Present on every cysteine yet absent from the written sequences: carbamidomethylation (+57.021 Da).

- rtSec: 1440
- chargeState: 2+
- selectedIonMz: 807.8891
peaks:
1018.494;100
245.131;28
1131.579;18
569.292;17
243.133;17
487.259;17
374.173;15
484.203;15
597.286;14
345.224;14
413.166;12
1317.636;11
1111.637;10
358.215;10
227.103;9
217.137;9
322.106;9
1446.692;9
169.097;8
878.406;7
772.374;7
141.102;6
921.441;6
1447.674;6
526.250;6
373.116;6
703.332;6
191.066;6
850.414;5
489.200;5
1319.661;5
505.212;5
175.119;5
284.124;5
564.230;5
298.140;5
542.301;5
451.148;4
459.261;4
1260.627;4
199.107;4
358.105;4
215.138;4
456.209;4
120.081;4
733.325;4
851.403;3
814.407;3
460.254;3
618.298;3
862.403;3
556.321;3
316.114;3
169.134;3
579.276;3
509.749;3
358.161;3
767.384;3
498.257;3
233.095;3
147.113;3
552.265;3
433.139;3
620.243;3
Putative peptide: APEGQ[+0.9840]LPAFNEDGLR
Certainty: 99%
Modifications: deamidation on Q5
Formula: C70H107N19O25
Calculated monoisotopic mass: 1613.7686 Da
Bond coverage: 11 of 14
From protein: DNA replication complex GINS protein PSF1 (GINS1, Q14691)
Protein positions: 16-30
Stretches of unproven order: A8-F9, N10-E11, G13-L14
Labelled peaks:
120.081 → F immonium
141.102 → a_2
169.097 → b_2
175.119 → y_1
199.107 → internal-PE-28
215.138 → internal-Q[+0.9840]L-28
227.103 → internal-PE
243.133 → internal-Q[+0.9840]L
284.124 → internal-PEG
298.140 → b_3
316.114 → internal-EGQ[+0.9840]
345.224 → y_3
413.166 → internal-PEGQ[+0.9840]
456.209 → a_5
460.254 → y_4
484.203 → b_5
509.749 → y_9^2
526.250 → internal-PEGQ[+0.9840]L
569.292 → a_6
579.276 → b_6-18
597.286 → b_6
703.332 → y_6
772.374 → y_14^2
921.441 → y_8
1018.494 → y_9
1131.579 → y_10
1260.627 → y_11
1317.636 → y_12
1446.692 → y_13

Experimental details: The sample derives from Homo sapiens. The proteins underwent trypsin digestion. Fragmented using HCD.